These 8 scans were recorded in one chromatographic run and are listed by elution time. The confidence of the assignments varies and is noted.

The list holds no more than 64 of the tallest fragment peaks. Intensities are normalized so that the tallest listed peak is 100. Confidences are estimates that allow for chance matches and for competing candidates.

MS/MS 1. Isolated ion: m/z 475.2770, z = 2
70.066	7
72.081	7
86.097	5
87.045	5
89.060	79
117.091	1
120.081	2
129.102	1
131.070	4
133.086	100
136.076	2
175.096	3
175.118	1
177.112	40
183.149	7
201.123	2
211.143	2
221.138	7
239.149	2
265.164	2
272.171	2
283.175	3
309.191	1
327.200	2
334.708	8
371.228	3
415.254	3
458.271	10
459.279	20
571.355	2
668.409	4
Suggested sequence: [-17.0265]-QAVPISVPR
Estimated confidence: high, 90%
Mods: cyclisation to pyroglutamate on the N-terminus
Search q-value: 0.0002
Fragment ions:
70.066	7	imm P
72.081	7	imm V
86.097	5	imm L/I
87.045	5	none
89.060	79	none
117.091	1	none
120.081	2	none
129.102	1	none
131.070	4	none
133.086	100	none
136.076	2	none
175.096	3	none
175.118	1	y1+
177.112	40	none
183.149	7	none
201.123	2	none
211.143	2	none
221.138	7	none
239.149	2	none
265.164	2	none
272.171	2	y2+
283.175	3	none
309.191	1	none
327.200	2	none
334.708	8	y6++
371.228	3	none
415.254	3	none
458.271	10	y4+
459.279	20	none
571.355	2	y5+
668.409	4	y6+

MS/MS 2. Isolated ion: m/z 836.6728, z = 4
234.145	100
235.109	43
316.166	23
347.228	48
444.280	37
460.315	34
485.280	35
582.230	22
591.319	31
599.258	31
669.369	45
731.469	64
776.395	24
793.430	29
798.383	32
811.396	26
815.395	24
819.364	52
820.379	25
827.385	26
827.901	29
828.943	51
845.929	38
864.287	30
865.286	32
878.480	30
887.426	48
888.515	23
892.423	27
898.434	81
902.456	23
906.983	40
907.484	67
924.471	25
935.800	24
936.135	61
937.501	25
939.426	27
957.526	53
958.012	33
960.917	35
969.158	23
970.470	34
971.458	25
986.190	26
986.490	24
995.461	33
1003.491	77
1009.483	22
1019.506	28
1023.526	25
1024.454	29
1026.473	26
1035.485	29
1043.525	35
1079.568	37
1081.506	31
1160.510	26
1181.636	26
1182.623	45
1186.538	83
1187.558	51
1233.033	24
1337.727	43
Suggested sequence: SEATWGRVPSDPFTGVAFTPHSQPLPHPSLK
Estimated confidence: high, 90%
Mods: none
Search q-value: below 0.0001
Fragment ions:
234.145	100	none
235.109	43	none
316.166	23	none
347.228	48	y3+
444.280	37	y4+
460.315	34	none
485.280	35	none
582.230	22	none
591.319	31	none
599.258	31	none
669.369	45	y12++
731.469	64	none
776.395	24	none
793.430	29	y14++
798.383	32	none
811.396	26	none
815.395	24	none
819.364	52	none
820.379	25	none
827.385	26	none
827.901	29	none
828.943	51	y15++
845.929	38	none
864.287	30	none
865.286	32	none
878.480	30	y16++
887.426	48	b8+
888.515	23	y8+
892.423	27	none
898.434	81	none
902.456	23	none
906.983	40	y17++
907.484	67	y17++ iso1
924.471	25	none
935.800	24	none
936.135	61	none
937.501	25	none
939.426	27	none
957.526	53	y18++
958.012	33	none
960.917	35	none
969.158	23	none
970.470	34	none
971.458	25	none
986.190	26	none
986.490	24	none
995.461	33	b19-NH3++
1003.491	77	none
1009.483	22	none
1019.506	28	none
1023.526	25	none
1024.454	29	none
1026.473	26	none
1035.485	29	none
1043.525	35	b20-H2O++
1079.568	37	y20++
1081.506	31	none
1160.510	26	none
1181.636	26	none
1182.623	45	none
1186.538	83	b11+
1187.558	51	none
1233.033	24	none
1337.727	43	y12+

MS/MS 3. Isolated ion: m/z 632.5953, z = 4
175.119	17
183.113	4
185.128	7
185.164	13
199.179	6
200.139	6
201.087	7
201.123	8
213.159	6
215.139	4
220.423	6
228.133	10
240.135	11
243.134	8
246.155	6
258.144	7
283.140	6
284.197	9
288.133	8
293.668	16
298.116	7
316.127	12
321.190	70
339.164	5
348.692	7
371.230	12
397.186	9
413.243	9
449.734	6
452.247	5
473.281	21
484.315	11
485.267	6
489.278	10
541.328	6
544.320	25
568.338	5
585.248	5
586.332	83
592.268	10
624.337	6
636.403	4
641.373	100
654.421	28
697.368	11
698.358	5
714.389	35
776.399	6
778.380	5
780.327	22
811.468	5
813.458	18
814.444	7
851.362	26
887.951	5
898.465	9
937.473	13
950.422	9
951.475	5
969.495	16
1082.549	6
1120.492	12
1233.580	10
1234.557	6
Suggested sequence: AVIEKIPEDDKPSFFGLPANIAR
Estimated confidence: high, 90%
Mods: none
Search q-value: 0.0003
Fragment ions:
175.119	17	y1+
183.113	4	none
185.128	7	none
185.164	13	none
199.179	6	none
200.139	6	none
201.087	7	none
201.123	8	none
213.159	6	none
215.139	4	none
220.423	6	none
228.133	10	none
240.135	11	none
243.134	8	none
246.155	6	y2+
258.144	7	none
283.140	6	PAN internal
284.197	9	b3+
288.133	8	none
293.668	16	none
298.116	7	none
316.127	12	none
321.190	70	y6++
339.164	5	none
348.692	7	none
371.230	12	IEK internal
397.186	9	none
413.243	9	b4+
449.734	6	none
452.247	5	none
473.281	21	y4+
484.315	11	IEKI internal
485.267	6	none
489.278	10	none
541.328	6	b5+
544.320	25	y5+
568.338	5	none
585.248	5	PEDDK internal
586.332	83	none
592.268	10	none
624.337	6	y6-NH3+
636.403	4	b6-H2O+
641.373	100	y6+
654.421	28	b6+
697.368	11	none
698.358	5	none
714.389	35	none
776.399	6	b14-H2O++
778.380	5	none
780.327	22	none
811.468	5	y8+
813.458	18	none
814.444	7	none
851.362	26	none
887.951	5	none
898.465	9	none
937.473	13	y17++
950.422	9	none
951.475	5	none
969.495	16	none
1082.549	6	none
1120.492	12	none
1233.580	10	none
1234.557	6	none

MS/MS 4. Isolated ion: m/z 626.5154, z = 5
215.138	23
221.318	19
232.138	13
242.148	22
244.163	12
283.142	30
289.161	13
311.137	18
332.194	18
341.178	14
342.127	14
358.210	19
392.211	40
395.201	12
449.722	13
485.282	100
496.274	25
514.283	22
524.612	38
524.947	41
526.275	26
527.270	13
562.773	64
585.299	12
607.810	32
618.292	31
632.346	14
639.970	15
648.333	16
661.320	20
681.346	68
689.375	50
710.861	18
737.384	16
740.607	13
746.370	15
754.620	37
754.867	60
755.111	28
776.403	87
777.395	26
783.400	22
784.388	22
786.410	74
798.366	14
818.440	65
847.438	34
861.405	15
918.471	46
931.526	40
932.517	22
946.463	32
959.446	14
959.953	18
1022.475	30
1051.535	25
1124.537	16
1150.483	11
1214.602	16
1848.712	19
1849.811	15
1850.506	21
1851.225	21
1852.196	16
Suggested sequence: IGLAEEIRHMFHVAWVDPEDPYKGYR
Estimated confidence: low, 60%
Fragment ions:
215.138	23	none
221.318	19	none
232.138	13	none
242.148	22	none
244.163	12	none
283.142	30	none
289.161	13	none
311.137	18	none
332.194	18	none
341.178	14	none
342.127	14	none
358.210	19	none
392.211	40	y6++
395.201	12	y3+
449.722	13	y7++
485.282	100	none
496.274	25	none
514.283	22	none
524.612	38	none
524.947	41	none
526.275	26	none
527.270	13	none
562.773	64	y9++
585.299	12	none
607.810	32	none
618.292	31	none
632.346	14	none
639.970	15	none
648.333	16	none
661.320	20	none
681.346	68	none
689.375	50	none
710.861	18	none
737.384	16	none
740.607	13	none
746.370	15	none
754.620	37	none
754.867	60	none
755.111	28	none
776.403	87	none
777.395	26	none
783.400	22	y6+
784.388	22	none
786.410	74	none
798.366	14	y13++
818.440	65	none
847.438	34	none
861.405	15	none
918.471	46	none
931.526	40	none
932.517	22	none
946.463	32	none
959.446	14	none
959.953	18	none
1022.475	30	none
1051.535	25	b18++
1124.537	16	y9+
1150.483	11	none
1214.602	16	none
1848.712	19	none
1849.811	15	none
1850.506	21	none
1851.225	21	none
1852.196	16	none

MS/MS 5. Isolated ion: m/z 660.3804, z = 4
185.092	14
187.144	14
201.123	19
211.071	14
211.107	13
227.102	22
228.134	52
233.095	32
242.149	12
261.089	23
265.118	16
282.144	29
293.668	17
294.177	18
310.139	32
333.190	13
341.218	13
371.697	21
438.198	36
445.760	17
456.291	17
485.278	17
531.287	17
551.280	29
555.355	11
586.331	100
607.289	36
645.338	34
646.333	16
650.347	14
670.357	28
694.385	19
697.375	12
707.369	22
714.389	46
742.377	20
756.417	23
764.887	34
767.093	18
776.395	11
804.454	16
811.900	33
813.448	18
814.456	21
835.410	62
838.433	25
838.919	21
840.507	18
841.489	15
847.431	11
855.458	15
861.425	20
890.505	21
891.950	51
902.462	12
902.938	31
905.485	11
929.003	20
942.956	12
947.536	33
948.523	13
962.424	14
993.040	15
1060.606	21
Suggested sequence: VQLSLLQTELKEEIELLKIENR
Estimated confidence: high, 90%
Mods: none
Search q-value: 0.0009
Fragment ions:
185.092	14	none
187.144	14	none
201.123	19	none
211.071	14	none
211.107	13	b2-NH3+
227.102	22	none
228.134	52	b2+
233.095	32	none
242.149	12	none
261.089	23	none
265.118	16	none
282.144	29	none
293.668	17	none
294.177	18	none
310.139	32	none
333.190	13	none
341.218	13	b3+
371.697	21	none
438.198	36	none
445.760	17	none
456.291	17	none
485.278	17	none
531.287	17	y4+
551.280	29	none
555.355	11	none
586.331	100	none
607.289	36	none
645.338	34	none
646.333	16	none
650.347	14	none
670.357	28	none
694.385	19	none
697.375	12	none
707.369	22	none
714.389	46	none
742.377	20	none
756.417	23	b13++
764.887	34	none
767.093	18	none
776.395	11	none
804.454	16	y20+++
811.900	33	none
813.448	18	none
814.456	21	none
835.410	62	none
838.433	25	none
838.919	21	none
840.507	18	none
841.489	15	none
847.431	11	none
855.458	15	none
861.425	20	none
890.505	21	none
891.950	51	none
902.462	12	none
902.938	31	none
905.485	11	none
929.003	20	y15++
942.956	12	none
947.536	33	none
948.523	13	none
962.424	14	none
993.040	15	y16++
1060.606	21	none

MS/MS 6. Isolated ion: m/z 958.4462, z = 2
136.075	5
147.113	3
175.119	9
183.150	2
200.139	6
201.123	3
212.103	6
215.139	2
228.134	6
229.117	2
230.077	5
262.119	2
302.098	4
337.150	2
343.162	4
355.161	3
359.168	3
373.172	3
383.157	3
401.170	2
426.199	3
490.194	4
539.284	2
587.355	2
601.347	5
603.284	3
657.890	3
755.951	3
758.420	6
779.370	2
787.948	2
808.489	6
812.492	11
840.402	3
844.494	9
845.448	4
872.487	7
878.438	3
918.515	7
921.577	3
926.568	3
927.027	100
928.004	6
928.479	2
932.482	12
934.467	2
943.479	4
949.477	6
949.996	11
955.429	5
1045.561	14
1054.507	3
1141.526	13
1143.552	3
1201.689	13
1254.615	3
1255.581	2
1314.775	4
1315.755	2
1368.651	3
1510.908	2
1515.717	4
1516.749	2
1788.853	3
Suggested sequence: EDGVFNISVDNTCSLFR
Estimated confidence: high, 90%
Mods: none
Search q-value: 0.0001
Fragment ions:
136.075	5	none
147.113	3	none
175.119	9	y1+
183.150	2	none
200.139	6	none
201.123	3	none
212.103	6	none
215.139	2	none
228.134	6	none
229.117	2	none
230.077	5	none
262.119	2	none
302.098	4	b3+
337.150	2	none
343.162	4	none
355.161	3	none
359.168	3	none
373.172	3	a4+
383.157	3	b4-H2O+
401.170	2	b4+
426.199	3	none
490.194	4	none
539.284	2	none
587.355	2	none
601.347	5	none
603.284	3	none
657.890	3	none
755.951	3	none
758.420	6	none
779.370	2	none
787.948	2	none
808.489	6	none
812.492	11	none
840.402	3	y7+
844.494	9	none
845.448	4	none
872.487	7	none
878.438	3	none
918.515	7	none
921.577	3	none
926.568	3	none
927.027	100	none
928.004	6	none
928.479	2	none
932.482	12	none
934.467	2	none
943.479	4	none
949.477	6	none
949.996	11	none
955.429	5	y8+
1045.561	14	none
1054.507	3	y9+
1141.526	13	y10+
1143.552	3	none
1201.689	13	none
1254.615	3	y11+
1255.581	2	none
1314.775	4	none
1315.755	2	none
1368.651	3	y12+
1510.908	2	none
1515.717	4	y13+
1516.749	2	none
1788.853	3	none

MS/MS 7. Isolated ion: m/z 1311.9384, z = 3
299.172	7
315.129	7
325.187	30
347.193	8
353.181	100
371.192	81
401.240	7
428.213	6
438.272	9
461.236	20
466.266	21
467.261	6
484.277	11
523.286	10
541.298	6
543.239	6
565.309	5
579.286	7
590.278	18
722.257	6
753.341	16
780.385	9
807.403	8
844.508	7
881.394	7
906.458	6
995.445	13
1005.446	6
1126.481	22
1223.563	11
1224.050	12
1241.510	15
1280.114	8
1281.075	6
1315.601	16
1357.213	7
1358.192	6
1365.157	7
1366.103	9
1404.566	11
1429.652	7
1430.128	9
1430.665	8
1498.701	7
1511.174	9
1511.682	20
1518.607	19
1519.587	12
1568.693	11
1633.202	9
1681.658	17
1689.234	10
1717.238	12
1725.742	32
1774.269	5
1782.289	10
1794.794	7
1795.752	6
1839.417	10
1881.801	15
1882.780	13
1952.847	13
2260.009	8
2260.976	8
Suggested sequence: EQLLGQEDYEVALSVGHLASLYNYDMNQYENAEK
Estimated confidence: very high, 99%
Mods: none
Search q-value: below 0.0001
Fragment ions:
299.172	7	LGQ internal
315.129	7	GQE internal
325.187	30	none
347.193	8	y3+
353.181	100	b3-H2O+
371.192	81	b3+
401.240	7	none
428.213	6	LGQE internal
438.272	9	none
461.236	20	y4+
466.266	21	b4-H2O+
467.261	6	none
484.277	11	b4+
523.286	10	b5-H2O+
541.298	6	b5+
543.239	6	none
565.309	5	none
579.286	7	none
590.278	18	y5+
722.257	6	none
753.341	16	y6+
780.385	9	b7-H2O+
807.403	8	none
844.508	7	none
881.394	7	y7+
906.458	6	none
995.445	13	y8+
1005.446	6	none
1126.481	22	y9+
1223.563	11	y21++
1224.050	12	none
1241.510	15	y10+
1280.114	8	y22++
1281.075	6	none
1315.601	16	y23++
1357.213	7	none
1358.192	6	none
1365.157	7	y24++
1366.103	9	none
1404.566	11	y11+
1429.652	7	y25++
1430.128	9	none
1430.665	8	none
1498.701	7	none
1511.174	9	y26++
1511.682	20	y26++ iso1
1518.607	19	y12+
1519.587	12	none
1568.693	11	y27++
1633.202	9	none
1681.658	17	y13+
1689.234	10	none
1717.238	12	y30-NH3++
1725.742	32	y30++
1774.269	5	none
1782.289	10	y31++
1794.794	7	y14+
1795.752	6	none
1839.417	10	none
1881.801	15	y15+
1882.780	13	none
1952.847	13	y16+
2260.009	8	y19+
2260.976	8	none

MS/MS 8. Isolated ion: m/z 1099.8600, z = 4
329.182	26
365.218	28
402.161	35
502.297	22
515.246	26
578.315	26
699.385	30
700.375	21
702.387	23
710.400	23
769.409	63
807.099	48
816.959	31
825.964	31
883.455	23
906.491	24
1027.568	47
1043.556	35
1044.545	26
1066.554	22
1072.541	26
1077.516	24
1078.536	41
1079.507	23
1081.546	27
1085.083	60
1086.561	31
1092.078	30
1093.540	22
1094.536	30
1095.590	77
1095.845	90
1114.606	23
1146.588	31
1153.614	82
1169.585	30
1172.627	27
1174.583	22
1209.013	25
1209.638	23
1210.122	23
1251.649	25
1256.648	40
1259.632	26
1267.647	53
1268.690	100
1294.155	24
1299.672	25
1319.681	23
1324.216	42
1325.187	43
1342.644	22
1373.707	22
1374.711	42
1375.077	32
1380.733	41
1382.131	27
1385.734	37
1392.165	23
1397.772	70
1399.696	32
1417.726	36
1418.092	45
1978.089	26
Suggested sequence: LQSLTDDLRLLPALTVLDIHDNQLTSLPSAIRELENLQK
Estimated confidence: high, 90%
Mods: none
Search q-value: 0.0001
Fragment ions:
329.182	26	b3+
365.218	28	none
402.161	35	none
502.297	22	y4+
515.246	26	none
578.315	26	b10++
699.385	30	y12++
700.375	21	none
702.387	23	none
710.400	23	b13-NH3++
769.409	63	y20+++
807.099	48	y21+++
816.959	31	b15-H2O++
825.964	31	b15++
883.455	23	none
906.491	24	none
1027.568	47	y18++
1043.556	35	y28+++
1044.545	26	none
1066.554	22	none
1072.541	26	none
1077.516	24	none
1078.536	41	none
1079.507	23	none
1081.546	27	none
1085.083	60	y19++
1086.561	31	none
1092.078	30	none
1093.540	22	none
1094.536	30	none
1095.590	77	precursor-NH3++++
1095.845	90	precursor-NH3++++ iso1
1114.606	23	none
1146.588	31	none
1153.614	82	y20++
1169.585	30	none
1172.627	27	none
1174.583	22	none
1209.013	25	none
1209.638	23	none
1210.122	23	none
1251.649	25	none
1256.648	40	none
1259.632	26	none
1267.647	53	y22++
1268.690	100	none
1294.155	24	none
1299.672	25	none
1319.681	23	none
1324.216	42	y23++
1325.187	43	none
1342.644	22	none
1373.707	22	none
1374.711	42	none
1375.077	32	none
1380.733	41	y12-NH3+
1382.131	27	none
1385.734	37	y37+++
1392.165	23	none
1397.772	70	y12+
1399.696	32	none
1417.726	36	none
1418.092	45	none
1978.089	26	b18+

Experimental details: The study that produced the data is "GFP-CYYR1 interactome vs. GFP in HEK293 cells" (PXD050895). Species of origin: Homo sapiens. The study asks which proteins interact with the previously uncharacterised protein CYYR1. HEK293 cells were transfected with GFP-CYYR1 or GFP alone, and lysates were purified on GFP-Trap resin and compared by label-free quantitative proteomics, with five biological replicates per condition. Recorded for this sample: strain: HEK293; material: cell lysate; extract: GFP-Trap affinity pull-down. Digestion protease: trypsin. Which instrument and fragmentation? Q Exactive HF-X and HCD.